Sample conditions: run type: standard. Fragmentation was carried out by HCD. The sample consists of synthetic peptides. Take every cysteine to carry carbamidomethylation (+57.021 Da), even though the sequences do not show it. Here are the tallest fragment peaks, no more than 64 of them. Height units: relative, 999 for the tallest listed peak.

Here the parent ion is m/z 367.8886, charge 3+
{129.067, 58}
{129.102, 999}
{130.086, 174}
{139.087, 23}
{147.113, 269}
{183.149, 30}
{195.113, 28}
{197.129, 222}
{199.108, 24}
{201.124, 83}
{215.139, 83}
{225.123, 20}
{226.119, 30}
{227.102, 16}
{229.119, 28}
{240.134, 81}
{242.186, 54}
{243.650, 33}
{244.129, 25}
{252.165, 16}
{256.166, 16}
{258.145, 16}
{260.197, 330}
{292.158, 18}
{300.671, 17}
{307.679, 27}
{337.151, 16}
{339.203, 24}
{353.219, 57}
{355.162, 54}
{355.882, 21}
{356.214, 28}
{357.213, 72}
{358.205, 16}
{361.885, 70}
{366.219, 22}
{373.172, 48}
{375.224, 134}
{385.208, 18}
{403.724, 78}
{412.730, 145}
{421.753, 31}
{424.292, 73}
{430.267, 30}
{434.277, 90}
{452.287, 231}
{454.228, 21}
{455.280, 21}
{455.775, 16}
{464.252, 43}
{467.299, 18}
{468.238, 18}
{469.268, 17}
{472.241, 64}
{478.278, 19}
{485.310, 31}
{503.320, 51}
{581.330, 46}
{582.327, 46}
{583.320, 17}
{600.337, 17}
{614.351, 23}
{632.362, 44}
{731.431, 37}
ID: EIKVEKDLK
Assignment confidence: 99%
Calculated mass: 1100.6441 Da
Mass error: -0.1 ppm
Share of listed intensity explained: 76%
Precursor neutral mass: 1100.644 Da
Residues whose order the peaks leave open: E1-I2
Peak annotations: y(1)-H2O at 129.102 | y(1)-NH3 at 130.086 | y(1) at 147.113 | int(VE-CO) at 201.124 | a(2) at 215.139 | b(2)-H2O at 225.123 | int(VE) at 229.119 | int(EK-H2O) at 240.134 | y(2)-H2O at 242.186 | y(4)-NH3++ at 243.650 | int(KD) at 244.129 | y(4)++ at 252.165 | int(EK) at 258.145 | y(2) at 260.197 | y(5)-H2O++ at 307.679 | b(3)-H2O at 353.219 | int(EKD-H2O) at 355.162 | y(3)-H2O at 357.213 | prec-H2O+++ at 361.885 | y(6)++ at 366.219 | int(EKD) at 373.172 | y(3) at 375.224 | b(7)-H2O++ at 412.730 | y(7)-NH3++ at 421.753 | y(7)++ at 430.267 | b(4)-H2O at 452.287 | b(8)-H2O++ at 469.268 | int(VEKD) at 472.241 | b(8)++ at 478.278 | y(4)-H2O at 485.310 | y(4) at 503.320 | b(5)-H2O at 581.330 | y(5)-H2O at 614.351 | y(5) at 632.362 | y(6) at 731.431